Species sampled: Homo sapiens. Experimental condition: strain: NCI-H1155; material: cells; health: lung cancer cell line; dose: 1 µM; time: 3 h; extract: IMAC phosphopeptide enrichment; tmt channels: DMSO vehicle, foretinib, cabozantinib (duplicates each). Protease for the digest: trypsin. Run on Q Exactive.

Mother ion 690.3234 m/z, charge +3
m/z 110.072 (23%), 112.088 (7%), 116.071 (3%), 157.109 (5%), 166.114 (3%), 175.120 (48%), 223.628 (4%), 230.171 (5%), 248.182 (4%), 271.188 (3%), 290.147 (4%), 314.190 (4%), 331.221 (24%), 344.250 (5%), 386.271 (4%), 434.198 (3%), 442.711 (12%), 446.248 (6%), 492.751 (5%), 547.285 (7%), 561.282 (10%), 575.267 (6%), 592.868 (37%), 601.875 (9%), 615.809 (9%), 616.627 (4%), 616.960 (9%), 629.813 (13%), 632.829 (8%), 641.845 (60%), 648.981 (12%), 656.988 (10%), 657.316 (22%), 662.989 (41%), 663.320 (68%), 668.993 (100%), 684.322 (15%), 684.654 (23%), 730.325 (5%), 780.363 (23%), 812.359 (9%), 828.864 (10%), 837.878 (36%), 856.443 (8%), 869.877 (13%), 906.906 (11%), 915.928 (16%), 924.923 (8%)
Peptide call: (+229.16)-RM(+15.99)EEEQHHWDDRR
How sure: 99%
Alternative assignments: -
Formula: C82[13C]4H130N29[15N]O28S
Observed mass: 2067.948 Da
Interpreted peaks:
- 175.120: y1
- 331.221: y2
- 166.114: y2++
- 446.248: y3
- 223.628: y3++
- 442.711: y6++
- 575.267: y8++
- 386.271: b1
- 812.359: b10++
- 869.877: b11++
- 157.109: y1-H2O
- 730.325: y5-NH3
- 434.198: y6-NH3++
- 856.443: b5-CH4SO
- 668.993: prec-CH4SO+++
- 684.322: prec-H2O+++
- 684.654: prec-NH3+++
- 110.072: imm(H)
- 112.088: imm(R-NH3)
- 230.171: cleaved tag